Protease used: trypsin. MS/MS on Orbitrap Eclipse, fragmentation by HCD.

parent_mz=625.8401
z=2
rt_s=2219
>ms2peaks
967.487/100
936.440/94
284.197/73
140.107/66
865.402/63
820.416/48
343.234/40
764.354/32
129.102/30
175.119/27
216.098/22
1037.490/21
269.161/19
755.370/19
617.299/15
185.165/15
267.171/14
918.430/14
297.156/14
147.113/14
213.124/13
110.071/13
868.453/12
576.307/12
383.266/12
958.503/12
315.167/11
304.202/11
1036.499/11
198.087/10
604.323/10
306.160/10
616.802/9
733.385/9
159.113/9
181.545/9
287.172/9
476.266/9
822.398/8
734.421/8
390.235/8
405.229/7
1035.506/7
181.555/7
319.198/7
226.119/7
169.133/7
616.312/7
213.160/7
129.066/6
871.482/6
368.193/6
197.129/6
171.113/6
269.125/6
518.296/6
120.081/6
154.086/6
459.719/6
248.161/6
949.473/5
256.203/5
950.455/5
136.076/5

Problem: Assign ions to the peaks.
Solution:
- y1 +K, 147.11
- y2 +T, 248.16
- y3 +A, 319.20
- y4 +A, 390.24
- y8, 820.42
- y9 +F, 967.49
- y10++ +K(prop), 576.31
- b2 +VK(prop), 284.20
- b4 +FS, 518.30
- b6 +SQ, 733.39
- y1-H2O, 129.10
- y6-NH3++, 315.17
- y9-H2O, 949.47
- y9-NH3, 950.46
- b2-NH3, 267.17
- a2, 256.20
- immonium F, 120.08

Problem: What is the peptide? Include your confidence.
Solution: VK(prop)FSSQQAATK
Reliability: probable

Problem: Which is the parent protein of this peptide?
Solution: PC4 and SFRS1-interacting protein (PSIP1, O75475, Homo sapiens), residues 90 to 100.

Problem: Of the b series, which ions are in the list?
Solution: b2, b4 and b6.

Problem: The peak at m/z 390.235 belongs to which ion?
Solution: Peak m/z 390.235 -> y4: the last 4 residues (AATK), charge 1+.